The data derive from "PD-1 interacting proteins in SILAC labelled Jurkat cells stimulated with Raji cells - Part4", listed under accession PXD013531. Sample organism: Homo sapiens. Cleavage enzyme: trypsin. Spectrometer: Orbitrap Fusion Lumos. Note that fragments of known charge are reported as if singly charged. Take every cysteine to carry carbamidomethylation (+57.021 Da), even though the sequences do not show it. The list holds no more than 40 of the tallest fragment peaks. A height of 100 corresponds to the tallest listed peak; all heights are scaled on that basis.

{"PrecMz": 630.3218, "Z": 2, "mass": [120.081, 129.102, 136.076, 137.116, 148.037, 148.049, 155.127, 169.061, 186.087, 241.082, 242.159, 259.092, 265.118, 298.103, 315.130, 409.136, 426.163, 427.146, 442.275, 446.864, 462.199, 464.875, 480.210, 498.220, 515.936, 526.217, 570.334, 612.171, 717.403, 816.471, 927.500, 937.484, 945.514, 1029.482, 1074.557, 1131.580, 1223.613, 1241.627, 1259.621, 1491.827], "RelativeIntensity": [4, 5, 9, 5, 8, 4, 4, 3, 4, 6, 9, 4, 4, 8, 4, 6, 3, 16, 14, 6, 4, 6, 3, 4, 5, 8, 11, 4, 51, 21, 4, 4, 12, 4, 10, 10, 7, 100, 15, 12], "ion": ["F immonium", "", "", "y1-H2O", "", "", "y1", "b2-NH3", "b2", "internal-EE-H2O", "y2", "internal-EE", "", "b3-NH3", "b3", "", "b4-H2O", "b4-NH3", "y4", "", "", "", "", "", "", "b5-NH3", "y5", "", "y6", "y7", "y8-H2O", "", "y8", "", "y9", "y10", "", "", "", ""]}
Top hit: QGEEVFQSLSK(+8) (confident, 99%)
Modifications: a heavy SILAC label on K11; Elemental formula: C48[13C]6H86N12[15N]2O20; Explained intensity: 50%; Bond coverage: 9 of 10; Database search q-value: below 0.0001; Source protein: Stalled ribosome sensor GCN1 (GCN1, Q92616); Taxon: Homo sapiens; Stretches of unproven order: S8-L9